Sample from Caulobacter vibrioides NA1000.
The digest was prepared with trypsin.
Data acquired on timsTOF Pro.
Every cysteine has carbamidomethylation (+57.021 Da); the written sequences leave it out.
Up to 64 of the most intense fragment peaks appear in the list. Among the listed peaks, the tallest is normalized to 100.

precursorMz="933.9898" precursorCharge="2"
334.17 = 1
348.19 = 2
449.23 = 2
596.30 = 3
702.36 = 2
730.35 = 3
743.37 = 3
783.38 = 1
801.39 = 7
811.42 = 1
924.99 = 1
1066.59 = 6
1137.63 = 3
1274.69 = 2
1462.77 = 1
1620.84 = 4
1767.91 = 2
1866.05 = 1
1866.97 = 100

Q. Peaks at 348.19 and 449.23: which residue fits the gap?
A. Spacing 101.04 -> threonine (T), residue mass 101.05.

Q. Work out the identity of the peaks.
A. 348.19 (y4); 449.23 (y5 +T); 596.30 (y6 +F); 743.37 (y7 +F); 1066.59 (y10 +PLL); 1137.63 (y11 +A); 1274.69 (y12 +H); 1462.77 (y14 +ST); 1620.84 (y16 +SA); 1767.91 (y17 +F); 334.17 (b3 +VFS); 730.35 (b7); 801.39 (b8 +A); 783.38 (b8-H2O); 702.36 (a7); 924.99 (parent-H2O++); 1866.97 (parent)

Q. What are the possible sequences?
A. VFSASTHAPLLFFTSGGK
Match confidence: very strong, 99%

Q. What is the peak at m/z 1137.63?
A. The peak at m/z 1137.63 comes from y11, that is, the last 11 residues (APLLFFTSGGK), charge 1+.

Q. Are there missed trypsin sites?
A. None were missed.